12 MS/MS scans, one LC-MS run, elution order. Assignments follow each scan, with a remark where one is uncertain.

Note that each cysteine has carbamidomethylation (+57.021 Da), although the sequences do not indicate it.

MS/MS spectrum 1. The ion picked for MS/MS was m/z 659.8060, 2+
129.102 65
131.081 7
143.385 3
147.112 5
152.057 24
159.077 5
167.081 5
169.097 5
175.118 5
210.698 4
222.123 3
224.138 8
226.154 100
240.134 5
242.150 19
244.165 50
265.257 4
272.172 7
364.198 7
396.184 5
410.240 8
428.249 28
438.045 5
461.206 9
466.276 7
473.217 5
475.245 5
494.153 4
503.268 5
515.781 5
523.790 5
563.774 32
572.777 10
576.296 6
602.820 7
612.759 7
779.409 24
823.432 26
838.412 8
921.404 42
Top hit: KPDGTVLLS(ph)T(ph)K (weak, 60%); KPDGT(ph)VLLST(ph)K (very weak, 20%); KPDGT(ph)VLLS(ph)TK (very weak, 5%)
These differ only in where the modification sits.
Source protein: Tyrosine-protein kinase receptor Tie-1 (TIE1, P35590)
Precursor neutral mass: 1317.597 Da
Fragment ions for the leading candidate:
- b(2)+, 226.154
- y(1)-H2O+, 129.102
- y(7)+, 921.404
- y(7)-H3PO4+, 823.432
- y(7)++, 461.206
- y(1)+, 147.112

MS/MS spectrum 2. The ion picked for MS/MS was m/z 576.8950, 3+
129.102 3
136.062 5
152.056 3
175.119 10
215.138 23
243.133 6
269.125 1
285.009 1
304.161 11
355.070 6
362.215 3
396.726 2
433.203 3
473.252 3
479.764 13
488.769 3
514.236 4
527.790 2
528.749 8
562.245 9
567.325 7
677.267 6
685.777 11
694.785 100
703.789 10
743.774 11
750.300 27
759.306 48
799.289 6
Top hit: LEGGRQDS(ph)EDEEER (very strong, 99%)
Intensity explained: 68%
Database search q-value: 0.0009
Source protein: Polycomb group RING finger protein 6 (PCGF6, Q9BYE7)
Precursor neutral mass: 1727.663 Da
Residues whose order the peaks leave open: L1-E2, G3-E9
Fragment ions:
- y(12)-H3PO4++, 694.785
- y(13)-H3PO4++, 759.306
- a(2)+, 215.138
- y(12)++, 743.774
- y(2)+, 304.161
- y(1)+, 175.119
- y(4)+, 562.245
- b(2)+, 243.133
- y(13)-H2O++, 799.289
- y(5)+, 677.267
- y(3)+, 433.203

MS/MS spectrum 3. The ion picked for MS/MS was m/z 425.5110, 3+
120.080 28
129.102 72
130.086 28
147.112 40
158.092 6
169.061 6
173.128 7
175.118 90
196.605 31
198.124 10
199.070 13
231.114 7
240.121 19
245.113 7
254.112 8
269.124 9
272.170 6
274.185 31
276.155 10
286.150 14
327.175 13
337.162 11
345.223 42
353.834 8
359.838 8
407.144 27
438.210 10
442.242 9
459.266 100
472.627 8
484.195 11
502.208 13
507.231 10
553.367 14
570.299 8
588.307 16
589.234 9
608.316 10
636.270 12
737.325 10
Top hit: ERSM(ox)S(ph)ENAVR (weak, 60%); ERS(ph)M(ox)SENAVR (weak, 40%)
These differ only in where the modification sits.
Source protein: Mitochondrial fission factor (MFF, Q9GZY8)
Precursor neutral mass: 1273.511 Da
Fragment ions for the leading candidate:
- y(4)+, 459.266
- y(1)+, 175.118
- y(3)+, 345.223
- y(2)+, 274.185
- y(5)+, 588.307
- b(2)+, 286.150
- b(4)-H2O+, 502.208
- y(4)-NH3+, 442.242
- b(5)-H3PO4+, 589.234
- b(2)-NH3+, 269.124
- y(5)-H2O+, 570.299
- y(1)-NH3+, 158.092

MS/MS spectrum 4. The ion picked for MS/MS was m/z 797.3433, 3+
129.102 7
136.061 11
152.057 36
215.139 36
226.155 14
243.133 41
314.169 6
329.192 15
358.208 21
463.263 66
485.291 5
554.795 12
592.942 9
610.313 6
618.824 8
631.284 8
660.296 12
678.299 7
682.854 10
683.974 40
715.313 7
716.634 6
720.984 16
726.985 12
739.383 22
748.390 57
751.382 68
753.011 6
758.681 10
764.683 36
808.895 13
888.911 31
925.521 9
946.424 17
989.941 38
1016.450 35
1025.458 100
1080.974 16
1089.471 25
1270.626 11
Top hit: LEASDCDHQQNS(ph)PTLERPGR (very strong, 99%)
Intensity explained: 57%
Source protein: Nicotinamide/nicotinic acid mononucleotide adenylyltransferase 1 (NMNAT1, Q9HAN9)
Precursor neutral mass: 2389.008 Da
Residues whose order the peaks leave open: L1-E2, S4-S12, P13-E16, P18-R20
Fragment ions:
- y(18)-H3PO4++, 1025.458
- y(13)-H3PO4++, 751.382
- y(8)++, 463.263
- b(2)+, 243.133
- y(17)-H3PO4++, 989.941
- a(2)+, 215.139
- p-H3PO4+++, 764.683
- y(15)-H3PO4++, 888.911
- y(16)-H3PO4++, 946.424
- y(3)+, 329.192
- y(14)-H3PO4++, 808.895
- y(10)-H3PO4++, 554.795
- y(12)-H3PO4++, 682.854
- y(8)+, 925.521
- y(11)-H3PO4++, 618.824
- y(18)+++, 716.634
- b(3)+, 314.169
- y(4)+, 485.291

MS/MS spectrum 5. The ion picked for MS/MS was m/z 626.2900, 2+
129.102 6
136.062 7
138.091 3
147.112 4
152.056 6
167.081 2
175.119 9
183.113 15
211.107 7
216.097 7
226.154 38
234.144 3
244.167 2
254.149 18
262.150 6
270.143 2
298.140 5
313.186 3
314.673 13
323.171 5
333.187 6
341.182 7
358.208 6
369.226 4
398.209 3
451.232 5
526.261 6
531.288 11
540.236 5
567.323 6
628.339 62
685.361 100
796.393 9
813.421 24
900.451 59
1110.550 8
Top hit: AS(ph)ISQGPPTASR (very strong, 99%)
Intensity explained: 71%
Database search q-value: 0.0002
Source protein: Dedicator of cytokinesis protein 6 (DOCK6, Q96HP0)
Precursor neutral mass: 1250.565 Da
Residues whose order the peaks leave open: A1-I3, P8-T9
Fragment ions:
- y(7)+, 685.361
- y(6)+, 628.339
- y(9)+, 900.451
- y(8)+, 813.421
- b(3)-H3PO4+, 254.149
- y(6)++, 314.673
- y(5)+, 531.288
- y(1)+, 175.119
- y(8)-NH3+, 796.393
- SQ internal, 216.097
- b(4)-H3PO4+, 341.182
- y(3)+, 333.187
- b(6)-H3PO4+, 526.261
- y(2)+, 262.150
- y(8)-H2O++, 398.209
- PTA internal, 270.143

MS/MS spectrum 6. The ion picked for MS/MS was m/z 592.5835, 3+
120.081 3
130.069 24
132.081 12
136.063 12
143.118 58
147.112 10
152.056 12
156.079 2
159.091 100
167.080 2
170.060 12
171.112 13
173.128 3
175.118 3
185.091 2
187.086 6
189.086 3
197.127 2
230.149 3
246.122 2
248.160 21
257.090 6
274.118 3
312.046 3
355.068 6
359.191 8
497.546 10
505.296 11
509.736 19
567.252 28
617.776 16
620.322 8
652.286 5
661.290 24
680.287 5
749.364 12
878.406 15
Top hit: GLWSTDS(ph)AEEDKETK (strong, 95%)
Intensity explained: 73%
Source protein: M-phase phosphoprotein 8 (MPHOSPH8, Q99549)
Precursor neutral mass: 1774.729 Da
Residues whose order the peaks leave open: G1-L2, W3-A8, K12-E13
Fragment ions:
- imm(W), 159.091
- a(2)+, 143.118
- y(10)-H3PO4++, 567.252
- y(12)-H3PO4++, 661.290
- y(2)+, 248.160
- y(9)-H3PO4++, 509.736
- y(11)-H3PO4++, 617.776
- y(7)+, 878.406
- b(2)+, 171.112
- y(6)+, 749.364
- y(4)+, 505.296
- y(1)+, 147.112
- y(5)+, 620.322
- y(3)-H2O+, 359.191
- ST internal, 189.086
- WS internal, 274.118
- y(2)-H2O+, 230.149
- WS-CO internal, 246.122

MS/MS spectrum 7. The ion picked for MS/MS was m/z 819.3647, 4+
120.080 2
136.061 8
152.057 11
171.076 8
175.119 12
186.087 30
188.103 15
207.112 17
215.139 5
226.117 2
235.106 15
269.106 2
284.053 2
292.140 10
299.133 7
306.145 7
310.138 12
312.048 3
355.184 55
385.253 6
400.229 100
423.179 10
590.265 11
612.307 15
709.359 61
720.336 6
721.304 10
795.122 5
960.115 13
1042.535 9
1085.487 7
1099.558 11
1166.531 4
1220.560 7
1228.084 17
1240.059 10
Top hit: (ac)-AGQPGHMPHGGSSNNLCHT(ph)LGPVHPPDPQR (very weak, 35%); (ac)-AGQPGHMPHGGS(ph)SNNLCHTLGPVHPPDPQR (very weak, 25%); (ac)-AGQPGHMPHGGSS(ph)NNLCHTLGPVHPPDPQR (very weak, 25%)
These differ only in where the modification sits.
Source protein: Serine/threonine-protein kinase Nek6 (NEK6, Q9HC98)
Precursor neutral mass: 3273.430 Da
Fragment ions for the leading candidate:
- y(3)+, 400.229
- y(6)+, 709.359
- y(6)++, 355.184
- GQ internal, 186.087
- y(5)+, 612.307
- y(1)+, 175.119
- PPD internal, 310.138
- y(10)+, 1099.558
- b(6)+, 590.265
- PGHM internal, 423.179
- PGH internal, 292.140
- b(7)+, 721.304
- y(9)+, 1042.535
- b(2)+, 171.076
- b(3)+, 299.133
- QP internal, 226.117
- HM internal, 269.106

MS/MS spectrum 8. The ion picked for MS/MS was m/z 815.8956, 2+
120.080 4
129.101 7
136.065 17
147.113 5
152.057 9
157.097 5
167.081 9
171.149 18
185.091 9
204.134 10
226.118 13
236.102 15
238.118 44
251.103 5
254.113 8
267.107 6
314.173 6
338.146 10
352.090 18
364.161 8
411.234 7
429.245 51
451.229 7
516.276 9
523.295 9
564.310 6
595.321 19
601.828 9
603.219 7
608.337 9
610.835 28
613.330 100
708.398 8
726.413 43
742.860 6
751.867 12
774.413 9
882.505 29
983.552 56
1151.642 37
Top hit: GAPSS(ph)PATGVLPSPQGK (very strong, 98%)
Intensity explained: 70%
Source protein: Nucleoporin NUP188 (NUP188, Q5SRE5)
Precursor neutral mass: 1629.777 Da
Residues whose order the peaks leave open: G1-A2, S4-S5, P6-A7, G9-V10, P14-Q15
Fragment ions:
- y(6)+, 613.330
- y(10)+, 983.552
- y(4)+, 429.245
- y(7)+, 726.413
- y(12)+, 1151.642
- y(9)+, 882.505
- y(13)-H3PO4++, 610.835
- y(6)-H2O+, 595.321
- PSS(ph) internal, 352.090
- b(3)+, 226.118
- y(15)++, 751.867
- y(2)+, 204.134
- PS-H2O internal, 167.081
- PS internal, 185.091
- y(5)+, 516.276
- y(7)-H2O+, 708.398
- y(4)-H2O+, 411.234
- y(1)-H2O+, 129.101
- y(15)-H2O++, 742.860
- GV internal, 157.097
- y(1)+, 147.113

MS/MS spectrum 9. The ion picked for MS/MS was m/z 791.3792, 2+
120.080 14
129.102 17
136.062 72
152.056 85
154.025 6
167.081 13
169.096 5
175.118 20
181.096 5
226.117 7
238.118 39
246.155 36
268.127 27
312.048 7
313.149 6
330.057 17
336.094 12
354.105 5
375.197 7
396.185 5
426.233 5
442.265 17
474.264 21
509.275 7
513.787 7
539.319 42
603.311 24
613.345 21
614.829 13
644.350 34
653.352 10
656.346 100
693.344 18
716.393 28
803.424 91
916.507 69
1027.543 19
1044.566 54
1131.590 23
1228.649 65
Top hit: ATT(ph)PSQLSIEVEAR (strong, 95%)
Intensity explained: 58%
Source protein: NHS-like protein 2 (NHSL2, Q5HYW2)
Precursor neutral mass: 1580.744 Da
Residues whose order the peaks leave open: A1-T3
Fragment ions:
- y(12)-H3PO4++, 656.346
- y(7)+, 803.424
- y(8)+, 916.507
- y(11)+, 1228.649
- y(9)+, 1044.566
- y(2)+, 246.155
- y(6)+, 716.393
- y(5)+, 603.311
- y(10)+, 1131.590
- y(4)+, 474.264
- y(1)+, 175.118
- y(9)-NH3+, 1027.543
- QLSI internal, 442.265
- y(11)++, 614.829
- b(3)-H2O+, 336.094
- y(3)+, 375.197
- y(9)-H2O++, 513.787
- PSQ internal, 313.149
- b(3)+, 354.105
- PSQL internal, 426.233

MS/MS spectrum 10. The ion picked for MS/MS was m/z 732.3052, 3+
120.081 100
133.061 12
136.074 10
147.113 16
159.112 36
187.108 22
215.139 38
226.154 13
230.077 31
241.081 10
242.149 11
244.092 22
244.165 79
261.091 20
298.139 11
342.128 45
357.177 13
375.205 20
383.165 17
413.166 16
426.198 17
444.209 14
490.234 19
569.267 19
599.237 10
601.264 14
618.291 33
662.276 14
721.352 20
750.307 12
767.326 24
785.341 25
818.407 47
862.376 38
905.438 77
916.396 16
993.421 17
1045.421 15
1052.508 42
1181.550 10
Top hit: SVAS(ph)NQSEMEFSSLQDMPK (moderate, 80%); SVASNQS(ph)EMEFSSLQDMPK (very weak, 10%); S(ph)VASNQSEMEFSSLQDMPK (very weak, 5%)
These differ only in where the modification sits.
Source protein: Cell cycle and apoptosis regulator protein 2 (CCAR2, Q8N163)
Precursor neutral mass: 2193.894 Da
Fragment ions for the leading candidate:
- imm(F), 120.081
- y(2)+, 244.165
- y(8)+, 905.438
- y(7)+, 818.407
- y(9)+, 1052.508
- a(2)+, 159.112
- y(5)+, 618.291
- b(8)-H3PO4+, 785.341
- QD internal, 244.092
- b(2)+, 187.108
- EM internal, 261.091
- y(3)+, 375.205
- y(4)+, 490.234
- b(6)-H3PO4+, 569.267
- y(1)+, 147.113
- b(10)-H3PO4+, 1045.421
- SLQD internal, 444.209
- y(5)-NH3+, 601.264
- LQD internal, 357.177
- y(2)-H2O+, 226.154
- LQ internal, 242.149
- y(10)+, 1181.550

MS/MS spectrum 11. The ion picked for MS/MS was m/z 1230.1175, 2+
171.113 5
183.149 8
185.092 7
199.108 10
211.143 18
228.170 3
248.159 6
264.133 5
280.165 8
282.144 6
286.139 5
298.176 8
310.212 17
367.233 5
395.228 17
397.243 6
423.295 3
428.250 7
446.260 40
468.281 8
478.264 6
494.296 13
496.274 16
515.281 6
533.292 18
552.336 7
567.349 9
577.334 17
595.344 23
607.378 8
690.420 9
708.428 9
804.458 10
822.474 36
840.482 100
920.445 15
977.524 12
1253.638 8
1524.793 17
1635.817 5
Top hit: TPSPLVLEGTIEQSS(ph)PPLSPTTK (weak, 55%); TPSPLVLEGTIEQSSPPLS(ph)PTTK (very weak, 30%); TPSPLVLEGTIEQS(ph)SPPLSPTTK (very weak, 10%)
These differ only in where the modification sits.
Source protein: Lymphocyte-specific protein 1 (LSP1, P33241)
Precursor neutral mass: 2458.220 Da
Fragment ions for the leading candidate:
- y(8)+, 840.482
- y(4)+, 446.260
- y(8)-H2O+, 822.474
- b(6)+, 595.344
- y(5)+, 533.292
- PL internal, 211.143
- b(6)-H2O+, 577.334
- y(15)-H3PO4+, 1524.793
- PLV internal, 310.212
- PSPL internal, 395.228
- b(5)+, 496.274
- PSPLV internal, 494.296
- b(10)-H2O+, 977.524
- b(2)+, 199.108
- a(6)+, 567.349
- b(7)-H2O+, 690.420
- b(7)+, 708.428
- PSPLVL internal, 607.378
- y(12)-H3PO4+, 1253.638
- SPL internal, 298.176
- SPL-H2O internal, 280.165
- PL-CO internal, 183.149
- a(5)+, 468.281
- PLVLE internal, 552.336
- y(4)-H2O+, 428.250
- PS internal, 185.092
- PSP internal, 282.144
- y(2)+, 248.159
- y(5)-H2O+, 515.281
- SPLV internal, 397.243
- b(5)-H2O+, 478.264
- b(3)+, 286.139
- PSP-H2O internal, 264.133
- a(2)+, 171.113
- PLVL internal, 423.295

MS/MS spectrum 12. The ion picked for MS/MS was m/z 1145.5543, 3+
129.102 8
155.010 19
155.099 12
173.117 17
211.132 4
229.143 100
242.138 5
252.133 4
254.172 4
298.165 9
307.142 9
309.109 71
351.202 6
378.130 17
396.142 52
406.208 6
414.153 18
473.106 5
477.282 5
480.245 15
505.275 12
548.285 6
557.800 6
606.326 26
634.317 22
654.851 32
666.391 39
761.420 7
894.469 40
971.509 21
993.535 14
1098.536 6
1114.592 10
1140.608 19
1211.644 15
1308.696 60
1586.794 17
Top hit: DIS(ph)PEKSELDLGEPGPPGVEPPPQLLDIQCK (weak, 45%); DISPEKS(ph)ELDLGEPGPPGVEPPPQLLDIQCK (very weak, 10%)
These differ only in where the modification sits.
Precursor neutral mass: 3433.641 Da
Fragment ions for the leading candidate:
- y(11)+, 1308.696
- y(16)++, 894.469
- y(11)++, 654.851
- y(10)++, 606.326
- y(18)++, 971.509
- PPGVE internal, 480.245
- y(10)+, 1211.644
- PGPPGV internal, 505.275
- y(9)+, 1114.592
- y(2)+, 307.142
- y(1)-H2O+, 129.102
- y(4)+, 548.285
- PGPPG internal, 406.208
- y(9)++, 557.800
- PPGV internal, 351.202
- PGP internal, 252.133

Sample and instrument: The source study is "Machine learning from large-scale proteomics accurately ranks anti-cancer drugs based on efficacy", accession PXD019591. The sample material stems from Homo sapiens. Recorded for this sample: material: cancer cell line. Proteolytic enzyme: trypsin. Acquisition was done on Q Exactive Plus.